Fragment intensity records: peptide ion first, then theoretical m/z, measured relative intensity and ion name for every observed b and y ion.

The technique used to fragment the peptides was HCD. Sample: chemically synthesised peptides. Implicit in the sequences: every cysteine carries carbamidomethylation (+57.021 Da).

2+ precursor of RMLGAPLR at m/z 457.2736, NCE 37
[
175.1190 (rel. 100) y1
265.1494 (rel. 2) b5²⁺
288.1489 (rel. 3) b2
288.2030 (rel. 2) y2
313.6758 (rel. 3) b6²⁺
385.2558 (rel. 10) y3
401.2329 (rel. 2) b3
456.2929 (rel. 4) y4
458.2544 (rel. 18) b4
513.3143 (rel. 23) y5
529.2915 (rel. 100) b5
626.3984 (rel. 37) y6
739.4283 (rel. 15) b7
757.4389 (rel. 39) y7
]

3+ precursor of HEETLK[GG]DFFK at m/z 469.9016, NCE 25
[
147.1128 (rel. 35) y1
267.1088 (rel. 22) b2
294.1812 (rel. 30) y2
396.1514 (rel. 14) b3
399.7109 (rel. 33) y5²⁺
426.7141 (rel. 16) b6²⁺
441.2496 (rel. 24) y3
456.2529 (rel. 16) y6²⁺
484.2276 (rel. 10) b7²⁺
497.1991 (rel. 74) b4
556.2766 (rel. 100) y4
557.7618 (rel. 5) b8²⁺
610.2831 (rel. 51) b5
631.2960 (rel. 9) b9²⁺
798.4145 (rel. 64) y5
852.4210 (rel. 5) b6
911.4985 (rel. 5) y6
]

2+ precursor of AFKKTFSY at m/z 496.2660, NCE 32
[
182.0812 (rel. 69) y1
219.1128 (rel. 17) b2
269.1132 (rel. 48) y2
347.2078 (rel. 3) b3
387.2133 (rel. 16) y6²⁺
405.7291 (rel. 5) b7²⁺
416.1816 (rel. 3) y3
460.7475 (rel. 44) y7²⁺
475.3027 (rel. 5) b4
517.2293 (rel. 2) y4
576.3504 (rel. 8) b5
645.3243 (rel. 46) y5
723.4188 (rel. 12) b6
773.4192 (rel. 100) y6
810.4509 (rel. 14) b7
920.4876 (rel. 10) y7
]